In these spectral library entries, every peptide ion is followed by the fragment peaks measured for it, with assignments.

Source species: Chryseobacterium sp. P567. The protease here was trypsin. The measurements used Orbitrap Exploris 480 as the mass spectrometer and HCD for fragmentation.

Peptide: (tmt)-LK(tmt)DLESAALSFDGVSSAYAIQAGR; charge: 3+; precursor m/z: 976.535
110.07 ... 37
120.08 ... 29 = immonium F
136.08 ... 17 = immonium Y
159.09 ... 9
169.13 ... 10
175.12 ... 16 = y1
197.13 ... 13
202.08 ... 86
213.09 ... 14
230.17 ... 54 = intact tag
248.18 ... 14
343.26 ... 12 = b1
376.28 ... 41
408.27 ... 31 = b3(2+)
431.24 ... 12 = y4
463.31 ... 13
504.34 ... 9
529.34 ... 17 = b5(2+)
572.85 ... 23 = b6(2+)
594.38 ... 12
594.87 ... 13
599.87 ... 9 = b7-NH3(2+)
608.37 ... 59 = b7(2+)
615.36 ... 10 = y6
629.89 ... 14
643.89 ... 100 = b8(2+)
659.43 ... 25
700.43 ... 27 = b9(2+)
700.93 ... 39 = b9(2+) M+1
716.37 ... 9
717.37 ... 16
717.46 ... 16
734.94 ... 23 = b10-H2O(2+)
735.44 ... 25 = b10-NH3(2+)
743.95 ... 19 = b10(2+)
744.45 ... 39
762.42 ... 9
778.42 ... 12 = y7
821.42 ... 14 = y16(2+)
848.48 ... 35
849.46 ... 16 = y8
864.43 ... 23
874.99 ... 18 = b12(2+)
875.50 ... 32 = b12(2+) M+1
893.46 ... 13
903.50 ... 16 = b13(2+)
904.01 ... 20 = b13(2+) M+1
934.51 ... 13
936.49 ... 19 = y9
949.52 ... 21
953.54 ... 10
1023.52 ... 51 = y10
1093.58 ... 13
1179.61 ... 36 = y12
1286.78 ... 8 = b8
1287.78 ... 12 = b8 M+1
1294.64 ... 20 = y13
1295.64 ... 25 = y13 M+1
1314.59 ... 7
1386.24 ... 8
1441.71 ... 13 = y14
1442.71 ... 14 = y14 M+1
1528.74 ... 20 = y15
1529.73 ... 28 = y15 M+1
Probability correct: 99%